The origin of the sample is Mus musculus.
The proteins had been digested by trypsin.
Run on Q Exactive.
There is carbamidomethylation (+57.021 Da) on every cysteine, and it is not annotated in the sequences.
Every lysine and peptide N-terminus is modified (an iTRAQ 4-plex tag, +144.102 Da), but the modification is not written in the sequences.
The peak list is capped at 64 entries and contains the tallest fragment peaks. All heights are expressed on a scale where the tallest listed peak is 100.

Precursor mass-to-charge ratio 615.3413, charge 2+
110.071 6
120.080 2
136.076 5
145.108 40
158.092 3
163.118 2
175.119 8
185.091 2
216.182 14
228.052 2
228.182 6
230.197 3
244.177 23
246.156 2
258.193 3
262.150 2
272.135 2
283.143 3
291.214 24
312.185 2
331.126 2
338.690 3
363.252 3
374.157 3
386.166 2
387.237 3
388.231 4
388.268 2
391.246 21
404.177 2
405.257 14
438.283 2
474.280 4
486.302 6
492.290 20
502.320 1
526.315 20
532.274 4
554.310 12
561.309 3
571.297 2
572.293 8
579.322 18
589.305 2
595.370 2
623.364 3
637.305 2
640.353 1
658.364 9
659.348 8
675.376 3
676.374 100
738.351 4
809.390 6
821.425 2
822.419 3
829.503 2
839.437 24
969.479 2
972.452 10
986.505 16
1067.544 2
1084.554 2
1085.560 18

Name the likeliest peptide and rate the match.
VFYPSSNK
Estimated confidence: secure, 99%
Next best: none found

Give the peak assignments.
291.214: y1 +K | 405.257: y2 +N | 492.290: y3 +S | 579.322: y4 +S | 676.374: y5 +P | 338.690: y5²⁺ | 839.437: y6 +Y | 986.505: y7 +F | 244.177: b1 +V | 391.246: b2 +F | 554.310: b3 +Y | 388.231: y2-NH3 | 474.280: y3-H2O | 561.309: y4-H2O | 658.364: y5-H2O | 659.348: y5-NH3 | 821.425: y6-H2O | 969.479: y7-NH3 | 216.182: a1 | 363.252: a2 | 526.315: a3 | 185.091: internal PS | 386.166: internal PSSN | 120.080: imm. F | 136.076: imm. Y | 145.108: intact tag